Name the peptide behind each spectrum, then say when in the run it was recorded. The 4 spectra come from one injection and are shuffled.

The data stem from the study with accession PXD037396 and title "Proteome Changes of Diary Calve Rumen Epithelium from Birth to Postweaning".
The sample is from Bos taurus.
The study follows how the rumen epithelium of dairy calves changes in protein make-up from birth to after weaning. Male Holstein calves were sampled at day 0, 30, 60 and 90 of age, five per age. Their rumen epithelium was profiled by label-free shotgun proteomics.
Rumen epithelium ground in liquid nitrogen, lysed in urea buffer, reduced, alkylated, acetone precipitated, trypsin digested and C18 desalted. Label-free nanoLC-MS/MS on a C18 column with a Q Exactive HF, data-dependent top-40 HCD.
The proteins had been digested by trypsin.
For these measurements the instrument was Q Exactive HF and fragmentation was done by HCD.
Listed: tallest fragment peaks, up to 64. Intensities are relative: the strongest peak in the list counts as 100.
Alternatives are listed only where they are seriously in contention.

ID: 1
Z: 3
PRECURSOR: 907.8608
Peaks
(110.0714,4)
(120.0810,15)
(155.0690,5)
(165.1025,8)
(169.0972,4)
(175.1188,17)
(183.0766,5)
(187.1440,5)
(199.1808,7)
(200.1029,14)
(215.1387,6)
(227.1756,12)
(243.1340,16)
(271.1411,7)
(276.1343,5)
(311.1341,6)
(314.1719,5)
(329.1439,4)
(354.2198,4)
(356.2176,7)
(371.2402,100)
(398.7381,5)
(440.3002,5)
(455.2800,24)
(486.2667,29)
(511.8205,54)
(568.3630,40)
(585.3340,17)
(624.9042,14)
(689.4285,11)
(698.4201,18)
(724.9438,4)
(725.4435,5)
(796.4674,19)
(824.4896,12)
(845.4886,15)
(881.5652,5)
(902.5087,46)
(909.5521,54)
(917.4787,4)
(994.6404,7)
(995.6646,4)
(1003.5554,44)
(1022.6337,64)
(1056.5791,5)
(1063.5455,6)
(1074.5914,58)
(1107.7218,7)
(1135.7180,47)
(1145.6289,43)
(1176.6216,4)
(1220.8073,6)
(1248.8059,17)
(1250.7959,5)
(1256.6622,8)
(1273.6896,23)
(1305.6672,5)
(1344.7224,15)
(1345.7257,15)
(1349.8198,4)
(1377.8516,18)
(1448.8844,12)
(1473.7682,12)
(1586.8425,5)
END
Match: GLLRPSTAILLLEAQAATGFLVDPVR (prob. 99%)
Explained peaks: [(175.1188, "y1"), (371.2402, "y3"), (486.2667, "y4"), (585.3340, "y5"), (698.4201, "y6"), (845.4886, "y7"), (902.5087, "y8"), (1003.5554, "y9"), (1074.5914, "y10"), (1145.6289, "y11"), (1273.6896, "y12"), (1344.7224, "y13"), (1473.7682, "y14"), (1586.8425, "y15"), (440.3002, "b4"), (796.4674, "b8"), (398.7381, "b8++"), (909.5521, "b9"), (455.2800, "b9++"), (1022.6337, "b10"), (511.8205, "b10++"), (1135.7180, "b11"), (568.3630, "b11++"), (1248.8059, "b12"), (624.9042, "b12++"), (1377.8516, "b13"), (689.4285, "b13++"), (1448.8844, "b14"), (724.9438, "b14++"), (824.4896, "b16++"), (1056.5791, "y10-H2O"), (1256.6622, "y12-NH3"), (994.6404, "a10"), (1107.7218, "a11"), (1220.8073, "a12"), (199.1808, "internal LL-CO"), (200.1029, "internal AQ"), (215.1387, "internal LE-CO"), (227.1756, "internal LL"), (243.1340, "internal LE"), (271.1411, "internal AQA"), (311.1341, "internal EAQ-H2O"), (314.1719, "internal LEA"), (329.1439, "internal EAQ"), (356.2176, "internal LLE"), (120.0810, "immonium F"), (725.4435, "b14++ isotope"), (1345.7257, "y13 isotope")]
tR = 54.9 min

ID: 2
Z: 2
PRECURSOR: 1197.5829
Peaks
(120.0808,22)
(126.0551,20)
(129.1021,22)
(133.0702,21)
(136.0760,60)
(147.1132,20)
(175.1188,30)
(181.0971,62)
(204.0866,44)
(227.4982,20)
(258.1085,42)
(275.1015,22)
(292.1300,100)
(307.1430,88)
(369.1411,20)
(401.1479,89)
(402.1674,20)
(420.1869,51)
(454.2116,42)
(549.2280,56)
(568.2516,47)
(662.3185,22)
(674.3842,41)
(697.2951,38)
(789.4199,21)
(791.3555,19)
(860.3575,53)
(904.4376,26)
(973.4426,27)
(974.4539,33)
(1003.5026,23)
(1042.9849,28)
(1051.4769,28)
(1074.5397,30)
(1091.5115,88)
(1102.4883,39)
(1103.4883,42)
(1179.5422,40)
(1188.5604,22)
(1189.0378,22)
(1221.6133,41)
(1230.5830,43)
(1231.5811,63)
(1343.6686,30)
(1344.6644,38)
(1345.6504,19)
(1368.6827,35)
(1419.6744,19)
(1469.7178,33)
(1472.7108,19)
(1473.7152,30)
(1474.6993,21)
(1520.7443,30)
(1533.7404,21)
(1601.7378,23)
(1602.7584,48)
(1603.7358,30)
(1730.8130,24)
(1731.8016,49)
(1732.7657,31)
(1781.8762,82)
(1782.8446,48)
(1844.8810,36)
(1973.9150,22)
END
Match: LVPGMDPSQTFFAVDDGLSLER (prob. 99%)
Explained peaks: [(175.1188, "y1"), (674.3842, "y6"), (904.4376, "y8"), (1003.5026, "y9"), (1074.5397, "y10"), (1221.6133, "y11"), (1368.6827, "y12"), (1469.7178, "y13"), (1781.8762, "y16"), (1042.9849, "y19++"), (1091.5115, "y20++"), (1473.7152, "b14-NH3"), (401.1479, "internal PGMD"), (120.0808, "immonium F")]
tR = 54.2 min

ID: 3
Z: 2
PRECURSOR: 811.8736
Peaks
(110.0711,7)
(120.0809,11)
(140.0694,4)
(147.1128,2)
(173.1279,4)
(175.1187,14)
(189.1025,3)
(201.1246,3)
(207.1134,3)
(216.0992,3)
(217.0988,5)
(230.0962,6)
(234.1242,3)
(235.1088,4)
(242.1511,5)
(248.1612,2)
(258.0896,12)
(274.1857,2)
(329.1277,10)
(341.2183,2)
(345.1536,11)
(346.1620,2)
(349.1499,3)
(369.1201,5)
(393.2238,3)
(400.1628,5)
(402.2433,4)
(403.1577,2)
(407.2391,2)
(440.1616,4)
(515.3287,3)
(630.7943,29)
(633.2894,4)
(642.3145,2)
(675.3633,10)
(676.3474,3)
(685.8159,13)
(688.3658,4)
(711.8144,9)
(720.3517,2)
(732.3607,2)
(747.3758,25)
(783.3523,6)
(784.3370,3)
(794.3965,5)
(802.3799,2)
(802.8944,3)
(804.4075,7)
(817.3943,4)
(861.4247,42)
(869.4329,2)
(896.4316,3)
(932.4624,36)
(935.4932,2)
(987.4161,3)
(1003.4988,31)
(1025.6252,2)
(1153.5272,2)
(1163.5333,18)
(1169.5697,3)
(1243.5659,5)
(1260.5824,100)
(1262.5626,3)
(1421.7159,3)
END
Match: FSQPC[Carbamidomethyl]AAGEC[Carbamidomethyl]LQVR (prob. 99%)
Explained peaks: [(175.1187, "y1"), (274.1857, "y2"), (402.2433, "y3"), (515.3287, "y4"), (675.3633, "y5"), (804.4075, "y6"), (861.4247, "y7"), (932.4624, "y8"), (1003.4988, "y9"), (1163.5333, "y10"), (1260.5824, "y11"), (630.7943, "y11++"), (235.1088, "b2"), (1243.5659, "y11-NH3"), (685.8159, "y12-H2O++"), (217.0988, "b2-H2O"), (345.1536, "b3-H2O"), (207.1134, "a2"), (216.0992, "internal SQ"), (230.0962, "internal PC[Carbamidomethyl]-CO"), (242.1511, "internal LQ"), (258.0896, "internal PC[Carbamidomethyl]"), (329.1277, "internal PC[Carbamidomethyl]A"), (341.2183, "internal LQV"), (400.1628, "internal PC[Carbamidomethyl]AA"), (120.0809, "immonium F")]
tR = 27.6 min

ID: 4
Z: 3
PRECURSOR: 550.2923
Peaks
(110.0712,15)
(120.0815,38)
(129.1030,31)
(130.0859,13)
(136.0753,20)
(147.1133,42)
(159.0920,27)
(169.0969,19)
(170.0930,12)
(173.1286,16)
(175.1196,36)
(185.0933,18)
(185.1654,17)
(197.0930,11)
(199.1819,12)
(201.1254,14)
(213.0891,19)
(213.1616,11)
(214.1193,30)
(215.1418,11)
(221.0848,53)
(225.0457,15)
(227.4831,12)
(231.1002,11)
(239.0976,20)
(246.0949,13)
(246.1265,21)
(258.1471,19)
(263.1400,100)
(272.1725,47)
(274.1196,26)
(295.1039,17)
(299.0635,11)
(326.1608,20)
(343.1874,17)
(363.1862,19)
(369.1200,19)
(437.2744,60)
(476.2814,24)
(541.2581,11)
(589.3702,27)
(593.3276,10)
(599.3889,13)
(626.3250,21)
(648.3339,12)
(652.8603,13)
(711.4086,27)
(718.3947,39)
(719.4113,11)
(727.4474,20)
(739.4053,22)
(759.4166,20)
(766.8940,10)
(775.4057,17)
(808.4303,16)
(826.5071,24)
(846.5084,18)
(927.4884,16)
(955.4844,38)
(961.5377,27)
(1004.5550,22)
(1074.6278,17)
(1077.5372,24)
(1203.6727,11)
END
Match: VNMTELDKEISTLR (prob. 99%)
Explained peaks: [(175.1196, "y1"), (476.2814, "y4"), (589.3702, "y5"), (846.5084, "y7"), (961.5377, "y8"), (1074.6278, "y9"), (1203.6727, "y10"), (652.8603, "y11++"), (775.4057, "y13++"), (214.1193, "b2"), (593.3276, "y10-H2O++"), (766.8940, "y13-NH3++"), (197.0930, "b2-NH3")]
tR = 46.6 min